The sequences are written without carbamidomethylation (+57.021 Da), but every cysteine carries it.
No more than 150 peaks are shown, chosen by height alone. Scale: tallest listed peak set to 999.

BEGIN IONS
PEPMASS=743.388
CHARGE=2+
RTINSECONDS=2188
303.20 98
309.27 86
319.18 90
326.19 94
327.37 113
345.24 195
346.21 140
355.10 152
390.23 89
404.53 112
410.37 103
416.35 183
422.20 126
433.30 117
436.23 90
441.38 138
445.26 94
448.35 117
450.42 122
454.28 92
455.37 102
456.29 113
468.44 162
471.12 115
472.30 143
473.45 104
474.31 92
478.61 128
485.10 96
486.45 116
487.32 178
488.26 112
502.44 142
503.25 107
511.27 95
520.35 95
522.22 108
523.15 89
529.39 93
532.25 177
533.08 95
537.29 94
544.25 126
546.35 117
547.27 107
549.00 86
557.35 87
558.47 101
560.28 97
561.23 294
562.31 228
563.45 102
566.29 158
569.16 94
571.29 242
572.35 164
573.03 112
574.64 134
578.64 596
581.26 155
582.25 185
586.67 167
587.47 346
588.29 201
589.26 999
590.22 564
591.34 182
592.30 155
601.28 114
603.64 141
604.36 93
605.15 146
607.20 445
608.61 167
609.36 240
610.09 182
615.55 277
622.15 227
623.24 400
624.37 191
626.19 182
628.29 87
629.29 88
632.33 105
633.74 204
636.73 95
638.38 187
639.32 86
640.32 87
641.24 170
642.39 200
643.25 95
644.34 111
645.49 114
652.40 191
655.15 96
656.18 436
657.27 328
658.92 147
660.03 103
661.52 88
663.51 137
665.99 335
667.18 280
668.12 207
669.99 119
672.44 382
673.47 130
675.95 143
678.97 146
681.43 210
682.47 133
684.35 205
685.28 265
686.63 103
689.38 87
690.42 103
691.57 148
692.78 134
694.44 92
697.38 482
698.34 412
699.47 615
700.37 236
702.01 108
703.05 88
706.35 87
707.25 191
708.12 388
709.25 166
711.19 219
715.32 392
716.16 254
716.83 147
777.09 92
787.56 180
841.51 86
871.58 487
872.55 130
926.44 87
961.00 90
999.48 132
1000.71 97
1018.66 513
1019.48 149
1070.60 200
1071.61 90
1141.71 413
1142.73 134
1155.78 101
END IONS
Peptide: AATSHFGDLVAAPTK (99%)
Modifications: none
Elemental formula: C66H104N18O21
Monoisotopic mass: 1484.7623 Da
Bond coverage: 9 of 14
Protein's organism: Trypanosoma cruzi
Measured neutral mass: 1484.761 Da
Residues whose order the peaks leave open: A2-S4, L9-V10, P13-K15
Annotated peaks: y3 = 345.24; y4 = 416.35; y5 = 487.32; y11++ = 578.64; b7 = 672.44; b7 M+1 = 673.47; y7 = 699.47; y7 M+1 = 700.37; y14++ = 708.12; y9 = 871.58; y9 M+1 = 872.55; y10 = 1018.66; y10 M+1 = 1019.48; b11 = 1070.60; b11 M+1 = 1071.61; b12 = 1141.71; b12 M+1 = 1142.73; y11 = 1155.78

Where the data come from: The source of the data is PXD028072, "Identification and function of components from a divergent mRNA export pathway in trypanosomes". The sample originates from Trypanosoma cruzi Dm28c. Sample details: strain: Dm28c; genotype: wild type. Digest: trypsin. MS instrument: LTQ Orbitrap XL ETD. Low-resolution MS/MS; allow 0.5 m/z on fragment masses.